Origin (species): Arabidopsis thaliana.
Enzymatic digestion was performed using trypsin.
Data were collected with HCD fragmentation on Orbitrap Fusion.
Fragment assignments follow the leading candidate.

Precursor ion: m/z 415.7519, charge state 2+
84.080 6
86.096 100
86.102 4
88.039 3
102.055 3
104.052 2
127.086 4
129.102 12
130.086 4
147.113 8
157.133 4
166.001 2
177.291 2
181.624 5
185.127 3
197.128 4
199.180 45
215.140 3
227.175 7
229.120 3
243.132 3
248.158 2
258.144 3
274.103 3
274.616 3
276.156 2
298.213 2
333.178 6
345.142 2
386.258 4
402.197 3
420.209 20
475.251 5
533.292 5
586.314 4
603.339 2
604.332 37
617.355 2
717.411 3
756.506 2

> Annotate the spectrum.
* 147.113 = y1
* 276.156 = y2
* 333.178 = y3
* 420.209 = y4
* 533.292 = y5
* 604.332 = y6
* 717.411 = y7
* 227.175 = b2
* 298.213 = b3
* 129.102 = y1-18
* 130.086 = y1-17
* 258.144 = y2-18
* 402.197 = y4-18
* 586.314 = y6-18
* 199.180 = a2
* 157.133 = IA-28 internal
* 185.127 = IA internal
* 274.103 = SGE internal
* 84.080 = immonium K-17
* 86.096 = immonium L/I
* 102.055 = immonium E

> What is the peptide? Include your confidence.
LIAISGEK
Match confidence: near certain, 99%